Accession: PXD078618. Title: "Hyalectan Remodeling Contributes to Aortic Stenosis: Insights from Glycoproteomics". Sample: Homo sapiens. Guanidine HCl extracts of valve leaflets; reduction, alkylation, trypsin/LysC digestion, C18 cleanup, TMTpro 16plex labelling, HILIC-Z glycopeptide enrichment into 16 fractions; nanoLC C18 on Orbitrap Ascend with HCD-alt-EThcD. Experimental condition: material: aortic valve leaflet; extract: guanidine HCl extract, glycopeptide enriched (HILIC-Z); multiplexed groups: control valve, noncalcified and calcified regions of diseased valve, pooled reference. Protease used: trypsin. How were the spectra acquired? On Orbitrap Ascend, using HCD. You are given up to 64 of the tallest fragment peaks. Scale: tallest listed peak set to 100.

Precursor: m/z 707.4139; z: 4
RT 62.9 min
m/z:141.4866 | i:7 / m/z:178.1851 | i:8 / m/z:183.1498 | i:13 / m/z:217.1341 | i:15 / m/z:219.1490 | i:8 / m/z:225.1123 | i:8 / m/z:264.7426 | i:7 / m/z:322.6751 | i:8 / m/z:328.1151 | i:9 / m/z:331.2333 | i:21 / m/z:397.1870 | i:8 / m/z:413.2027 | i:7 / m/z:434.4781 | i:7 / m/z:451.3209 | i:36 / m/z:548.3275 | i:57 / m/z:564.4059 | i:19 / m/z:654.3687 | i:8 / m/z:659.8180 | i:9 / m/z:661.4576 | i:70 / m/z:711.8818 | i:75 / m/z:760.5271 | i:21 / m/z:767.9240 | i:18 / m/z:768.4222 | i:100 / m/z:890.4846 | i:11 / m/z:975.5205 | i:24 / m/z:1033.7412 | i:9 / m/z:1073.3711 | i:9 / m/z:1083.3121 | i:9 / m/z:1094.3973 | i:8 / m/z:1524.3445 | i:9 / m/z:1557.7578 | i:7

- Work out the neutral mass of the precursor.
  2825.626 Da, where the mass equals 4 times (m/z − 1.00728).

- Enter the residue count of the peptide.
  Peptide length = 17 residues.

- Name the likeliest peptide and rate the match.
  (tmtpro)-TC(cam)PK(tmtpro)PDDLPFSTVVPLK(tmtpro)
Chance of being right: 99%

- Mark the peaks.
    328.12 int(PDD)
  331.23 y_3 2+
  451.32 y_1
  548.33 b_4 2+
  564.41 y_2
  654.37 b_6 2+
  661.46 y_3
  711.88 b_7 2+
  760.53 y_4
  768.42 b_8 2+
  890.48 b_10 2+
  975.52 b_12-H2O 2+

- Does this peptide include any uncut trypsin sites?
  None present.

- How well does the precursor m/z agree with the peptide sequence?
  That is an error of +2.9 ppm, since the calculated m/z is 707.4118.